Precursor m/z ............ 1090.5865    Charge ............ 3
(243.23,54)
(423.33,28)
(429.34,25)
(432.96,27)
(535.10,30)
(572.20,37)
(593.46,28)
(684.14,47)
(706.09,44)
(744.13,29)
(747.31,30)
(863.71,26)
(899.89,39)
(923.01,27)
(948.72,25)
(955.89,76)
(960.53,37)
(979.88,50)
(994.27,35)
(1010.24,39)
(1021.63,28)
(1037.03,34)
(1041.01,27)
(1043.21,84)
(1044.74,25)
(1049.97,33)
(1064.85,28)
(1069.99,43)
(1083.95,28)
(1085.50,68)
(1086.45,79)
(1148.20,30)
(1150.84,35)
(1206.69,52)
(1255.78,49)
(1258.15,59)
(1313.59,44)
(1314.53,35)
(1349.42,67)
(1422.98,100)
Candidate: NQIAFADVILLNKSDLVSGADLDRVEGQIR (0.60); or PGGRPGGRPGGKPGGAPGGRPGGGGKPGPRGGGRPSR (0.15); or anything else (0.25)
Neutral mass: 3268.738 Da
Labelled peaks, assuming the first: 1085.50 y9 or b10; 243.23 b2; 979.88 y18++; 1255.78 y23++; 1313.59 y24++; 1010.24 y28+++; 1037.03 y19++; 1083.95 b21-H2O++ or y20-H2O++; 863.71 y16-NH3++; 429.34 y7++; 948.72 y26+++

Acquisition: The biological source of the sample is Methylorubrum extorquens PA1. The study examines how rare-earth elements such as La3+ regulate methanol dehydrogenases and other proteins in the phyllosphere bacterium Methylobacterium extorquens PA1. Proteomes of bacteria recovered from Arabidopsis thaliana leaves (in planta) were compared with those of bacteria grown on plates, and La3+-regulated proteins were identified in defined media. The peptides result from digestion with trypsin. Instrument used: Orbitrap Fusion. Fragmentation used: HCD. Fragment tolerance: 0.5 m/z.